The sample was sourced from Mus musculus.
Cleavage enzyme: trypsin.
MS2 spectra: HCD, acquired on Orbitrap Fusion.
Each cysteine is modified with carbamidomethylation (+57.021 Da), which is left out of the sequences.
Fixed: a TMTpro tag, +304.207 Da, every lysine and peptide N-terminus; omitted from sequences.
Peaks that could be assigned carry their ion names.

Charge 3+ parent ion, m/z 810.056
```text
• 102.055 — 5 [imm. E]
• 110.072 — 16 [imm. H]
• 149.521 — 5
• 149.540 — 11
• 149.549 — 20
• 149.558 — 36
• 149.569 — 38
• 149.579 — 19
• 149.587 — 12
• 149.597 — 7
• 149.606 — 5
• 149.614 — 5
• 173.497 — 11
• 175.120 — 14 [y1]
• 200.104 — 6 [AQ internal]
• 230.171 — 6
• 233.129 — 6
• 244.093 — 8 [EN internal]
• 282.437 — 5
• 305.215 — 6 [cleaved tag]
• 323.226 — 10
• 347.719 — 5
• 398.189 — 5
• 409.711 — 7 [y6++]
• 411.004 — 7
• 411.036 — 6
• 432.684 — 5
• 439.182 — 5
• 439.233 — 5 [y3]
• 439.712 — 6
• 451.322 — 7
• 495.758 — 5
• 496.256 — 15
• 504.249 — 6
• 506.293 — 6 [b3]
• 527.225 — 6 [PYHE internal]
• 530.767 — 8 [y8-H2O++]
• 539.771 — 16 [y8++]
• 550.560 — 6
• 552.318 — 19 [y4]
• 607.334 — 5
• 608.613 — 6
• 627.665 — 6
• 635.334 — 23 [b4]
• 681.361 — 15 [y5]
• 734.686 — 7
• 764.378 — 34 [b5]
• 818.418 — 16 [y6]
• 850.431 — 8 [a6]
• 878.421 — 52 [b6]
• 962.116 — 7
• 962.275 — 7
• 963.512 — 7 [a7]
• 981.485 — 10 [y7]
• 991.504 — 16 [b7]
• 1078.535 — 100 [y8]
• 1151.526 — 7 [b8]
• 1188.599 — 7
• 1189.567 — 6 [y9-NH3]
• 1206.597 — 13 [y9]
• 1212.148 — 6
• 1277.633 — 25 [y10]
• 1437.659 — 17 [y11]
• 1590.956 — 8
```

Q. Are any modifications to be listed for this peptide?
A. None to report.

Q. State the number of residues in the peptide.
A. 18 residues long.

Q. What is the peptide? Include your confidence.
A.
- GGSEENLCAQPYHEIYTR: confident, 99%

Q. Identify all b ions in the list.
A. b3, b4, b5, b6, b7 and b8.

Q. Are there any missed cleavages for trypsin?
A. No missed sites.